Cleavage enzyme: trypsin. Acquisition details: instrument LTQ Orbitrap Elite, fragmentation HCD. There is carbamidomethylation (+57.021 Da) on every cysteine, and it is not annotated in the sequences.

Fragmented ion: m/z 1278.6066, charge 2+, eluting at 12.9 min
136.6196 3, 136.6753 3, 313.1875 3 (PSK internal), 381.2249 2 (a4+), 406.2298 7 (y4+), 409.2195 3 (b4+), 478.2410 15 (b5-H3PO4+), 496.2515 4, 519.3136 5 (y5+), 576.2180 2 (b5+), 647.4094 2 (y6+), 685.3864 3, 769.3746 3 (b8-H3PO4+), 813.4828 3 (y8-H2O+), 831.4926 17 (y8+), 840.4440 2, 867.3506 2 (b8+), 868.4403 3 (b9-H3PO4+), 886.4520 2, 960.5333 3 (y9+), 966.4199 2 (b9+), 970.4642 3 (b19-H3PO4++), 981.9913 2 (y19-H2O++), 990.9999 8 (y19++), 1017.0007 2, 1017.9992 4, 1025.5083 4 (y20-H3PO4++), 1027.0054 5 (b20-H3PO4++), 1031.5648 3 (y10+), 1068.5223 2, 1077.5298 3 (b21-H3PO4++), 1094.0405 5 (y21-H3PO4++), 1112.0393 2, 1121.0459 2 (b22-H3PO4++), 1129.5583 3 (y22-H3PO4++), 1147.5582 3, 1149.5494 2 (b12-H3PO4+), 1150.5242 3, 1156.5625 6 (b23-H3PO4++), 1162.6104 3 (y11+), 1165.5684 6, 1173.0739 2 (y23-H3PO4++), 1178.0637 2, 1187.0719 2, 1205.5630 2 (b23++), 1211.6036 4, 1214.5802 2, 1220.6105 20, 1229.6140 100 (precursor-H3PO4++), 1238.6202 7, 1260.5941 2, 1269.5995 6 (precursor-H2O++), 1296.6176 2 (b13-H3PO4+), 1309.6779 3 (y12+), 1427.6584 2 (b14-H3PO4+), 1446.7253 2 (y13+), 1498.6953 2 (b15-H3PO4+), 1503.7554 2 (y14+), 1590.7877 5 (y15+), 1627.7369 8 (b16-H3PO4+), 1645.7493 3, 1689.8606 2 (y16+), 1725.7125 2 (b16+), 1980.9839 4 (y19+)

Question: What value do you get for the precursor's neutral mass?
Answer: 2555.199 Da, i.e. (m/z − 1.00728) × 2.

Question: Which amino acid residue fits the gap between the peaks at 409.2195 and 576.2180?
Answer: The residue matching the gap of 166.9985 is serine (S) with phosphorylation, residue mass 166.9984.

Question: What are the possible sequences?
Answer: LSAHS[Phospho]PGHVSGHFMAEPSKITSAK (confidence 99%)

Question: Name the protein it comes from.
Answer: Tudor domain-containing protein 6 (Tdrd6, P61407), residues 685 to 708.

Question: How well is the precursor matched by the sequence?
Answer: Expected m/z 1278.6069; deviation -0.2 ppm.

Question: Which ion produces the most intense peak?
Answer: The m/z 1229.6140 peak is precursor-H3PO4++, meaning the whole peptide after loss of phosphoric acid.

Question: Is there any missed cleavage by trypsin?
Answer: 1 altogether: after K19.